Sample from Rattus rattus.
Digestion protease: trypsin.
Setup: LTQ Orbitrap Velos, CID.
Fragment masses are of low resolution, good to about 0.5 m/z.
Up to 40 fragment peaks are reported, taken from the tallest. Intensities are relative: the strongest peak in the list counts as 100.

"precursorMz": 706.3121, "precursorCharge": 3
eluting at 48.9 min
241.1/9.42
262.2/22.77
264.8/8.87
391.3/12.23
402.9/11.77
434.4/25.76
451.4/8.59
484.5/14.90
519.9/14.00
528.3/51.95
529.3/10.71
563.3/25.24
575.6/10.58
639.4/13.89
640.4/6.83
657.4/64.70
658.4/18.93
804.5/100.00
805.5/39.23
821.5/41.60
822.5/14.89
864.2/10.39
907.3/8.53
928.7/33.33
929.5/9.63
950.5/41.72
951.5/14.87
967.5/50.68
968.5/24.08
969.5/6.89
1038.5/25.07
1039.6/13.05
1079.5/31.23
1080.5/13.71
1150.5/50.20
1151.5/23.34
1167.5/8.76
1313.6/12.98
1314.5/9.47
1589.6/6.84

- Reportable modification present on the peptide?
  Yes, the peptide is modified: an iTRAQ 8-plex tag on the N-terminus.

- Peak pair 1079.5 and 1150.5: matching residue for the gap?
  Gap: 71.0 | Match: alanine (A) | Residue mass: 71.0

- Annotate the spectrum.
  262.2 [y2], 264.8 [y4++], 391.3 [y3], 402.9 [y6++], 434.4 [b1], 484.5 [y7++], 519.9 [y8++], 528.3 [y4], 529.3 [y4 isotope], 563.3 [b2], 575.6 [y9-H2O++ or b7++], 639.4 [y5-H2O], 640.4 [y5-H2O isotope], 657.4 [y5], 658.4 [y5 isotope], 804.5 [y6], 805.5 [y6 isotope], 821.5 [b4], 822.5 [b4 isotope], 864.2 [b11++], 928.7 [b12++], 950.5 [b5], 951.5 [b5 isotope], 967.5 [y7], 968.5 [y7 isotope], 1038.5 [y8], 1039.6 [y8 isotope], 1079.5 [b6], 1080.5 [b6 isotope], 1150.5 [b7], 1151.5 [b7 isotope], 1167.5 [y9], 1313.6 [b8], 1314.5 [b8 isotope], 1589.6 [b10]

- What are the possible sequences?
  [iTRAQ8plex]-EEEEEEAYFEHESR
P(correct): 99%